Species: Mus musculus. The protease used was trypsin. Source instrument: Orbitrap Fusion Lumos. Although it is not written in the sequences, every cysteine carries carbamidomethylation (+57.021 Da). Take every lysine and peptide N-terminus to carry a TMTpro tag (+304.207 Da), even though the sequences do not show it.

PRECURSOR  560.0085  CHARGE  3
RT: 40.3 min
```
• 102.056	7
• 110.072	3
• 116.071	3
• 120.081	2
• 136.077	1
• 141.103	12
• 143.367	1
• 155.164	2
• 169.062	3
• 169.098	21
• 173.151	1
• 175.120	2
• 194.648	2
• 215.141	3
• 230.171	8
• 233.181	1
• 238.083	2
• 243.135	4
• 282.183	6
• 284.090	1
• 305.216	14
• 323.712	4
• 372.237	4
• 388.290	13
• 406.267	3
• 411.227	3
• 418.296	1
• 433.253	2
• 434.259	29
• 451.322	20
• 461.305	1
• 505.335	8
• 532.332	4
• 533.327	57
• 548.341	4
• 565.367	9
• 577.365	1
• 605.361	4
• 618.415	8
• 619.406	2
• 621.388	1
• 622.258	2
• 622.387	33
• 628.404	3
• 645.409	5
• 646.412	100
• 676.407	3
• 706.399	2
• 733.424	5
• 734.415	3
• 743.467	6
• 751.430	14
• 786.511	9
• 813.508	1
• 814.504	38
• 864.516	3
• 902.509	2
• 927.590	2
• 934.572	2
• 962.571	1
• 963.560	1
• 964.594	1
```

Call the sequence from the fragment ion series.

With a charge of 3+, the precursor at m/z 560.0085 amounts to 1677.004 Da as a neutral molecule.

The y series is read from the C-terminus and starts from water plus a proton (19.018):
y1 451.322: +432.304 = K(+304.21)
y2 565.367: +114.045 = N
y3 622.387: +57.020 = G
y4 751.430: +129.043 = E
y5 864.516: +113.086 = L/I
From the final y ion to the whole peptide (MH+): 813.49 = residues left unassigned

b ladder, starting at 1.007 for a proton, read from the N-terminus:
b1 434.259: +433.252 = E with the terminal +304.21
b2 533.327: +99.068 = V
b3 646.412: +113.085 = L/I
b4 743.467: +97.055 = P
b5 814.504: +71.037 = A
b6 927.590: +113.086 = L/I

The matching peptide is EVLPALEGNK; 1676.996 Da is its calculated mass. The masses do not tell L from I, so that choice is not read from the ladders.

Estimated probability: 99%
Fragment ions: y1+ 451.322 | y2+ 565.367 | y3+ 622.387 | y4+ 751.430 | y5+ 864.516 | b1+ 434.259 | b2+ 533.327 | b3+ 646.412 | b4+ 743.467 | b5+ 814.504 | b6+ 927.590 | y2-NH3+ 548.341 | y3-NH3+ 605.361 | y4-H2O+ 733.424 | b3-H2O+ 628.404 | a1+ 406.267 | a2+ 505.335 | a3+ 618.415 | a5+ 786.511 | int PA-CO 141.103 | int PA 169.098 | int LE-CO 215.141 | int LE 243.135 | int LPA 282.183 | int PALE 411.227 | imm E 102.056 | cleaved tag 305.216